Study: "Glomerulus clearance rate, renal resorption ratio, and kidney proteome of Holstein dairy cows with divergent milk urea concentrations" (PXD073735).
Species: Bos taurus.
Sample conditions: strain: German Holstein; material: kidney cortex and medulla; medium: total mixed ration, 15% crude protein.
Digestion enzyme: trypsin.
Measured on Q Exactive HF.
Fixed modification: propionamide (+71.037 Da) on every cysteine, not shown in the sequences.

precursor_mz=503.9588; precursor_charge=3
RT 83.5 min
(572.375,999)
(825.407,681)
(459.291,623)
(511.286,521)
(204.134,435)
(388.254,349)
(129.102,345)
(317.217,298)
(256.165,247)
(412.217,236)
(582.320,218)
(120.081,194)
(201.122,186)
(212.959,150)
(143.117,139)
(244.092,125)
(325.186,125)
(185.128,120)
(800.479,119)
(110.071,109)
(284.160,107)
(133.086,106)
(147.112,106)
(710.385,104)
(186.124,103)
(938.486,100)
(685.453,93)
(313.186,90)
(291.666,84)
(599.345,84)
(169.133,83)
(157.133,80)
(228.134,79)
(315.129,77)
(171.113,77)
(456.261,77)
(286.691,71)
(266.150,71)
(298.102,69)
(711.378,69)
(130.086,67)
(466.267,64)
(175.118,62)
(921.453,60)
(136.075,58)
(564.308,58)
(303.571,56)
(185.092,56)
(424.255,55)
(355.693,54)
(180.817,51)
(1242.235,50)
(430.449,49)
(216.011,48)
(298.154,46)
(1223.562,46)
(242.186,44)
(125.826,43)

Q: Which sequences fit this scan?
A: SPVQVAQDILAALGK (prob. 0.95)

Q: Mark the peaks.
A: [(572.375, "y6"), (825.407, "b8"), (459.291, "y5"), (511.286, "b5"), (204.134, "y2"), (388.254, "y4"), (129.102, "y1-H2O"), (317.217, "y3"), (256.165, "a3"), (412.217, "b4"), (582.320, "b6"), (143.117, "internal-VA-CO"), (244.092, "internal-QD"), (325.186, "internal-PVQ"), (185.128, "internal-LA"), (800.479, "y8"), (284.160, "b3"), (147.112, "y1"), (710.385, "b7"), (186.124, "y2-H2O"), (938.486, "b9"), (685.453, "y7"), (313.186, "internal-AALG"), (157.133, "internal-LA-CO"), (228.134, "internal-VQ"), (315.129, "internal-AQD"), (171.113, "internal-VA"), (456.261, "y9-NH3++"), (286.691, "y6++"), (266.150, "b3-H2O"), (130.086, "y1-NH3"), (564.308, "b6-H2O"), (185.092, "b2"), (424.255, "internal-PVQV")]

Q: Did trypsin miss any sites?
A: Missed cleavages: none.

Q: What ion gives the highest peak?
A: It is y6 at m/z 572.375: the last 6 residues (LAALGK), charge 1+.

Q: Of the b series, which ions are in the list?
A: b2, b3, b4, b5, b6, b7, b8 and b9.